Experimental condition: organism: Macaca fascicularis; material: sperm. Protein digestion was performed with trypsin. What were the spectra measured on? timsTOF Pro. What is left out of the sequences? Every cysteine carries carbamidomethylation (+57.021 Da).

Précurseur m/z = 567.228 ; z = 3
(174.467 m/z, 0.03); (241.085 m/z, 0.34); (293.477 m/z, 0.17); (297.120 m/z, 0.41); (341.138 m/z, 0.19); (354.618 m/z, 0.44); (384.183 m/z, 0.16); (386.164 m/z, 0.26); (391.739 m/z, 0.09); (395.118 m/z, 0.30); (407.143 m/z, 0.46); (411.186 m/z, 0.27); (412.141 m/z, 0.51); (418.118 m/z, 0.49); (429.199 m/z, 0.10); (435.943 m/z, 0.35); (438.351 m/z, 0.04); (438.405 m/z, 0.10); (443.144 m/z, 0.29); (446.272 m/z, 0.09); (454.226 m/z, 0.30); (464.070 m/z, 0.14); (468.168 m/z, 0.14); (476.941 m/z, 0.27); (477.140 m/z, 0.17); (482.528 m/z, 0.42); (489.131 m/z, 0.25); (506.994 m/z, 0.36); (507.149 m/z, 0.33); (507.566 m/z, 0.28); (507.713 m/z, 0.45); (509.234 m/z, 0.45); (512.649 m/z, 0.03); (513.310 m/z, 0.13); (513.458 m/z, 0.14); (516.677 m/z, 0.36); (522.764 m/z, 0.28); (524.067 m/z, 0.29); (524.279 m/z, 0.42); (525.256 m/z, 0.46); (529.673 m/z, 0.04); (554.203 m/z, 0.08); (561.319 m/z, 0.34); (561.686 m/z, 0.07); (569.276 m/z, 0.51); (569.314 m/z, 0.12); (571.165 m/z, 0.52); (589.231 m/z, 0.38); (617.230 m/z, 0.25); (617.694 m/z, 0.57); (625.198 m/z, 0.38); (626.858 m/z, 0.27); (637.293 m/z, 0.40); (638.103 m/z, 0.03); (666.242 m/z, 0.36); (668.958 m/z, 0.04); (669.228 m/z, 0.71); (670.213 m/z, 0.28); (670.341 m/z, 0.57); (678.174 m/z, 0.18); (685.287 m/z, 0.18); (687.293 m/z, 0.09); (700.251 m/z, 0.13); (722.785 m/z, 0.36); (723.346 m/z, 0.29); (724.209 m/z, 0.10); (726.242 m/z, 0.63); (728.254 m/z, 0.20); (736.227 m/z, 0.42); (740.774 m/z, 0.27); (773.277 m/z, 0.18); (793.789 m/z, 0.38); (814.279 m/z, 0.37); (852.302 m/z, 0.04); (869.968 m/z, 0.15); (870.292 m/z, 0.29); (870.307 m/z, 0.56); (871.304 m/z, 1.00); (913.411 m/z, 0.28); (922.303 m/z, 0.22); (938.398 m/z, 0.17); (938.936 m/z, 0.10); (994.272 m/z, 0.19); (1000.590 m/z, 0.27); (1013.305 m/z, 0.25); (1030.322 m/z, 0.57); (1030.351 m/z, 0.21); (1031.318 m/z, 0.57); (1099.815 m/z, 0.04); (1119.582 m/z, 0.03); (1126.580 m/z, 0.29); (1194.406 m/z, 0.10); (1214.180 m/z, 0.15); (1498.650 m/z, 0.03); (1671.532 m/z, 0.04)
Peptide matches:
- LKDNAQCGSGDCCSK | near certain
PTMs: only the fixed ones; Chemical formula: C63H106N22O27S3; Monoisotopic mass: 1698.6760 Da; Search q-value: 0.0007; Precursor neutral mass: 1698.662 Da
Matched peaks:
354.618 → y6-H2O²⁺
407.143 → y7²⁺
454.226 → b4-NH3
507.149 → y9-NH3²⁺
507.713 → b10-NH3²⁺
524.279 → b5-H2O
525.256 → b5-NH3
554.203 → y4
669.228 → y5
670.341 → b6
726.242 → y6
793.789 → y14²⁺
852.302 → y8-H2O
870.307 → y8
1013.305 → y9-NH3
1030.351 → y9